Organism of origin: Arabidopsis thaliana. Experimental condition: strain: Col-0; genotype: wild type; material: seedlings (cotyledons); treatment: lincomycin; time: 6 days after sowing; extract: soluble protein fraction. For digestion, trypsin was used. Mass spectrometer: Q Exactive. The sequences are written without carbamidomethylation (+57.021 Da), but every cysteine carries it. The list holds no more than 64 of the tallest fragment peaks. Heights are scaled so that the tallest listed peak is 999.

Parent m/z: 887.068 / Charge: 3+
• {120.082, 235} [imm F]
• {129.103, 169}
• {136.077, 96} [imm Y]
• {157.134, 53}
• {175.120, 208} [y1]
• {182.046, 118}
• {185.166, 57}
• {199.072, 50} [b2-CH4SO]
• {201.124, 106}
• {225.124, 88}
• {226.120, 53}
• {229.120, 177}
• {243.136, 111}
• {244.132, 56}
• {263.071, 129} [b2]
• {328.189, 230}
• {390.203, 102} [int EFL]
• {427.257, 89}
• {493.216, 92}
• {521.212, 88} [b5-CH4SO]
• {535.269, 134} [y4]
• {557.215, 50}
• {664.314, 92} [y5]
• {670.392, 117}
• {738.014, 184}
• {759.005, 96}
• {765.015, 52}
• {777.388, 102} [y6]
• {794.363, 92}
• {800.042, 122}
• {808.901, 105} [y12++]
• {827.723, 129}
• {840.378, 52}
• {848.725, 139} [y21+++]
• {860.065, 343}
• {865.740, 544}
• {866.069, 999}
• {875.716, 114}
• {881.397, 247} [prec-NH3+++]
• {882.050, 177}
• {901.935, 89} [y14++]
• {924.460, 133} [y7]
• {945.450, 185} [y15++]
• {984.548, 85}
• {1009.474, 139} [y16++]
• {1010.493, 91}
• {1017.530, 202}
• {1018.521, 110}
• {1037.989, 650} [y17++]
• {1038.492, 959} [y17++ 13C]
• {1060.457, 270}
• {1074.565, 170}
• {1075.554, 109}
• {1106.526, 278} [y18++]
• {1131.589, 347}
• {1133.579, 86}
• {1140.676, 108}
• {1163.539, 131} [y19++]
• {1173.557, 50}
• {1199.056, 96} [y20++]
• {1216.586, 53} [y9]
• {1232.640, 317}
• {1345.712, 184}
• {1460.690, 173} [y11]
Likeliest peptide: DM(ox)ANHGQSGERPFYEFLESCLR
ID confidence: high, 99%
Monoisotopic mass: 2658.1591 Da | Explained intensity: 41% | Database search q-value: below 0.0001 | Source protein: Coatomer subunit gamma (At4g34450, Q0WW26) | Position in protein: 244-265 | Organism: Arabidopsis thaliana | Order not fixed by the main ion series: G9-E10, P12-F13, Y14-E15, S19-L21